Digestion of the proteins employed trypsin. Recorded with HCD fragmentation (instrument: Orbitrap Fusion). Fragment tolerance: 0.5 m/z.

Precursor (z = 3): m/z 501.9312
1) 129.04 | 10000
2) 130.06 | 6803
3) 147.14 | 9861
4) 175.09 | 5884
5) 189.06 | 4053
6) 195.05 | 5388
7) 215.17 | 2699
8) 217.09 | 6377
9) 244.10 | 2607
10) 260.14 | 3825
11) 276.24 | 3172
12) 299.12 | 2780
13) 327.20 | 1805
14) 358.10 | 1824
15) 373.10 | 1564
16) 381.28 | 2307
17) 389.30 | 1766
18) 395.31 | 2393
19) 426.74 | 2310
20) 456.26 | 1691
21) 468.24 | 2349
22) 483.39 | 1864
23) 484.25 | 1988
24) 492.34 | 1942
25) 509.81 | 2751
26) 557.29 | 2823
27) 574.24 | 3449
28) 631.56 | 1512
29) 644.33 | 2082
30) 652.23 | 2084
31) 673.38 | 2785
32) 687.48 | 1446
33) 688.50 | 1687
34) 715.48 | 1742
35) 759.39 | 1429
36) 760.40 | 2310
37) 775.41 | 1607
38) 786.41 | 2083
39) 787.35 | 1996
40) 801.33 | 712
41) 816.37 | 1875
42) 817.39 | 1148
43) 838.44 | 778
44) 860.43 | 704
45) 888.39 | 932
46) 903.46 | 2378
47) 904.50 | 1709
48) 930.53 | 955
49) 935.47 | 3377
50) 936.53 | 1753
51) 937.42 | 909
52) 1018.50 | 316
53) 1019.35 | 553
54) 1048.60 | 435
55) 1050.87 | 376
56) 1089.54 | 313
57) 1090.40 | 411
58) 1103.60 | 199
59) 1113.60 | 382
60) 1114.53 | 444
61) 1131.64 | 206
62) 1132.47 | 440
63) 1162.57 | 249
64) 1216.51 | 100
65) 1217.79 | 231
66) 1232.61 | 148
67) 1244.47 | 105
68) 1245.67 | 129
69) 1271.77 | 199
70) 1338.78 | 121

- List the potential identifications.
  GHYYMHAGTLLLK
Assignment confidence: confident

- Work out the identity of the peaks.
  y1-H2O at 129.04; y1 at 147.14; b2 at 195.05; y2 at 260.14; b3 at 358.10; y3 at 373.10; b6++ at 395.31; y8++ at 426.74; y4-H2O at 468.24; y9-H2O++ or y12+++ at 483.39; y9++ at 492.34; b9++ at 509.81; b10-H2O++ at 557.29; y10++ at 574.24; y6 at 644.33; b5 at 652.23; y7 at 715.48; b7 at 860.43; b9 at 1018.50; b10-H2O at 1113.60; b10 at 1131.64; b11 at 1244.47

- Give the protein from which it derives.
  Nuclear pore complex protein Nup153 (ranbp2.L, A0A8J1MB46), residues 287 to 299 (shared; other genes: 2).

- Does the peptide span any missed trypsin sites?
  None.